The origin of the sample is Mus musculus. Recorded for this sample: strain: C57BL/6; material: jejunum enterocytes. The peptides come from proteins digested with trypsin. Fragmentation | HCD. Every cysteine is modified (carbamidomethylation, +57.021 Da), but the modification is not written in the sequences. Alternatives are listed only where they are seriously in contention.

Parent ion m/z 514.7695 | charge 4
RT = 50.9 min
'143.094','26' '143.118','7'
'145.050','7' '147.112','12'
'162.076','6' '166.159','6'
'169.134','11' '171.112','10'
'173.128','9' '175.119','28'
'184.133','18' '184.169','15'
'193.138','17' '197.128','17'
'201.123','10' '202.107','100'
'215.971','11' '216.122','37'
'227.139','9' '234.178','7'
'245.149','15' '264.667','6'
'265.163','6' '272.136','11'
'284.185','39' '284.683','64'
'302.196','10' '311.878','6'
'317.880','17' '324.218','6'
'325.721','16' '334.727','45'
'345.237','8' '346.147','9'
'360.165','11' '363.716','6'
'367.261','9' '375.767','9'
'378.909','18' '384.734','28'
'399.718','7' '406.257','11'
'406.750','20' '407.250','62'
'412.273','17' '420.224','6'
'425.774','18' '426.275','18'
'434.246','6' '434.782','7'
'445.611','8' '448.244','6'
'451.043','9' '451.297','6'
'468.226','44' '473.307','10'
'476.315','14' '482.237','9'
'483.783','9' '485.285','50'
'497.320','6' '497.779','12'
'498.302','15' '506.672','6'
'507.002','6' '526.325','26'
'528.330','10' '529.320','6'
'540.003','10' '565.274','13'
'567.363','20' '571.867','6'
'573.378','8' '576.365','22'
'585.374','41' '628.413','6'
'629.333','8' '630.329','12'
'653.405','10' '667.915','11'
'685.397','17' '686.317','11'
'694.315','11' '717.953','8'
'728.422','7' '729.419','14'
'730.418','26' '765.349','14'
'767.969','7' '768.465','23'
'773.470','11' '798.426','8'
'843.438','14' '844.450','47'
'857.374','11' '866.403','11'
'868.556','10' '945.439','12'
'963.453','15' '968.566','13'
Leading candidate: FGKHGGTIPVVPTAEFQDR - 90%
Monoisotopic mass: 2055.0538 Da
Explained intensity: 10%
Backbone bonds with an ion: 9 of 18
Taxon: Mus musculus
Neutral mass: 2055.049 Da
Explained peaks: {"175.119": "y1", "272.136": "y2-H2O", "399.718": "b8(2+)", "448.244": "b9(2+)", "482.237": "y8(2+)", "497.779": "b10(2+)", "565.274": "y4", "694.315": "y5", "765.349": "y6", "798.426": "b8", "866.403": "y7", "945.439": "y8-H2O", "963.453": "y8"}